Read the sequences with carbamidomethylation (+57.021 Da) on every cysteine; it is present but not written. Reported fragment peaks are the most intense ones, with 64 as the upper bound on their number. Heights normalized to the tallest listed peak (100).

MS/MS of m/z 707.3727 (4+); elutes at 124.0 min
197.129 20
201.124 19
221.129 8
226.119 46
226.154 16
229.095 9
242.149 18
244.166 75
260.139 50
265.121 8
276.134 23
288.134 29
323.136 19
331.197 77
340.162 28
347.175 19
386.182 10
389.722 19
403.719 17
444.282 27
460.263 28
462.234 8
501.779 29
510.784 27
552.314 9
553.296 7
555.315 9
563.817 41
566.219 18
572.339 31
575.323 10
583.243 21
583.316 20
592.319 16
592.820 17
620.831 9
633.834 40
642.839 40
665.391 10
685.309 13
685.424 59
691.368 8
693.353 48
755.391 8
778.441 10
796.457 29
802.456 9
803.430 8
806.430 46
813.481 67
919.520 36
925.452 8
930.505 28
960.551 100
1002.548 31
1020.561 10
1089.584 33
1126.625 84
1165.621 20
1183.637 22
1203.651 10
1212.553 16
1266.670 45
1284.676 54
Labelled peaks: y2 = 244.166; y3 = 331.197; y4 = 444.282; y5 = 572.339; y6 = 685.424; y7 = 813.481; y8 = 960.551; y9 = 1089.584; b3 = 386.182; b6 = 693.353; b6++ = 347.175; b7 = 806.430; b7++ = 403.719; b8 = 919.520; b8++ = 460.263; b9 = 1020.561; b9++ = 510.784; b10++ = 592.319; b11 = 1284.676; b11++ = 642.839; b12++ = 691.368; b13++ = 755.391; y2-H2O = 226.154; y5-NH3 = 555.315; y7-NH3 = 796.457; b9-H2O = 1002.548; b9-H2O++ = 501.779; b10-H2O = 1165.621; b10-H2O++ = 583.316; b11-H2O = 1266.670; b11-H2O++ = 633.834; b16-NH3++ = 925.452; a2 = 221.129; a7 = 778.441; int(LS) = 201.124; int(PQ) = 226.119; int(NN) = 229.095; int(QL) = 242.149; int(TY) = 265.121; int(FQ) = 276.134; int(PQN) = 340.162; int(PQNNE) = 583.243; b10++ isotope = 592.820
Proposed peptide: FTHLGHILTYTPQNNEFQLQLSPK
Confidence: 0.99
Not ruled out: -
PTMs: none | Calculated monoisotopic mass: 2825.4501 Da | Precursor mass error: +4.1 ppm | Cleavages seen: 17 of 23 | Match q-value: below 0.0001 | Protein's organism: Mus musculus | Stretches of unproven order: F1-H3, L4-H6, P23-K24

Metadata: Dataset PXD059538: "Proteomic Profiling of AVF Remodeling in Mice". Origin (species): Mus musculus. The study examines early vascular remodeling after arteriovenous fistula (AVF) creation in mice. Inferior vena cava tissue was collected at postoperative day 7 from AVF and sham-operated male mice and profiled by proteomics to find differentially expressed proteins and pathways. Experimental condition: material: inferior vena cava tissue; time: postoperative day 7. The protein sample was treated with trypsin for digestion. Acquired on Q Exactive HF.